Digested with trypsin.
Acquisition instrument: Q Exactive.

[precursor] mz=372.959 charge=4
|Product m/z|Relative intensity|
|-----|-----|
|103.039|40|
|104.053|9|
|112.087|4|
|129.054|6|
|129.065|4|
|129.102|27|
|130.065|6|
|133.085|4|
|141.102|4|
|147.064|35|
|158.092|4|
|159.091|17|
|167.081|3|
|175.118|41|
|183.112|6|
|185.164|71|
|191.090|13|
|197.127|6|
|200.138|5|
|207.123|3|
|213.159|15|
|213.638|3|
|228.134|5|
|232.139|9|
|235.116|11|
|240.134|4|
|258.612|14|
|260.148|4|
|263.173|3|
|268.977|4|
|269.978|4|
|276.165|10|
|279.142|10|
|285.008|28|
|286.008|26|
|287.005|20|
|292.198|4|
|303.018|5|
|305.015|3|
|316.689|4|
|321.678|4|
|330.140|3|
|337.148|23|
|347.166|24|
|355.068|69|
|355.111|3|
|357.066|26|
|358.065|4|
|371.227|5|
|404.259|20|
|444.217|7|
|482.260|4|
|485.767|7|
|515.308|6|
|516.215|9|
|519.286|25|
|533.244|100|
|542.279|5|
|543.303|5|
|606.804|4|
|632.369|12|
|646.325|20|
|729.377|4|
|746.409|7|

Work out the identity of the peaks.
y_1 +R (175.12), y_2 +T (276.17), y_3 +K (404.26), y_4 +D (519.29), y_4^2+ (260.15), y_5 +L (632.37), y_5^2+ (316.69), y_6 +N (746.41), b_3 +LKE (371.23), b_8^2+ (485.77), y_1-17 (158.09), imm. M (104.05), imm. R-17 (112.09)

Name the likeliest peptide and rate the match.
LKEMQLNLDKTR
ID confidence: near certain

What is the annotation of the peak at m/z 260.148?
Assignment for m/z 260.148: y_4^2+, i.e. the last 4 residues (DKTR), charge 2+.

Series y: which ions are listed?
y1, y2, y3, y4, y5 and y6.